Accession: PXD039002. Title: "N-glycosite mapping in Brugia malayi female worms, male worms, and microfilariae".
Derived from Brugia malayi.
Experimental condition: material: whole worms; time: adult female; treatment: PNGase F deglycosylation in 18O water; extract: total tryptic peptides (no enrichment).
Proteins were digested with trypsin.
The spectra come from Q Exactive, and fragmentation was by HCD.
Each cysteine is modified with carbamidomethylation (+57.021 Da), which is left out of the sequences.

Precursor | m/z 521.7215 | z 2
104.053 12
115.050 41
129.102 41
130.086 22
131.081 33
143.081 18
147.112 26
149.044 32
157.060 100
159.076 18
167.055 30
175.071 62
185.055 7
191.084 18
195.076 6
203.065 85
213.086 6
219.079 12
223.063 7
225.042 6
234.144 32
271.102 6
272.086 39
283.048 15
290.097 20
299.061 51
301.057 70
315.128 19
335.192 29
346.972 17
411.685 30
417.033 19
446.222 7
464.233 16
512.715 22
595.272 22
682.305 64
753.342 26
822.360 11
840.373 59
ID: SDSASMETSK 99%
Molecular formula: C39H67N11O20S; Calculated monoisotopic mass: 1041.4285 Da; Precursor error: -0.0 ppm; Bond coverage: 8 of 9; Protein's organism: Brugia malayi; Neutral mass: 1041.428 Da
Explained peaks:
104.053	Imm-M
129.102	y1-H2O
130.086	y1-NH3
131.081	int. SA-CO
147.112	y1
159.076	int. SA
175.071	a2
185.055	b2-H2O
191.084	int. SM-CO
203.065	b2
219.079	int. SM
234.144	y2
272.086	b3-H2O
290.097	b3
335.192	y3
411.685	y8-H2O++
446.222	y4-H2O
464.233	y4
512.715	prec-H2O++
595.272	y5
682.305	y6
753.342	y7
822.360	y8-H2O
840.373	y8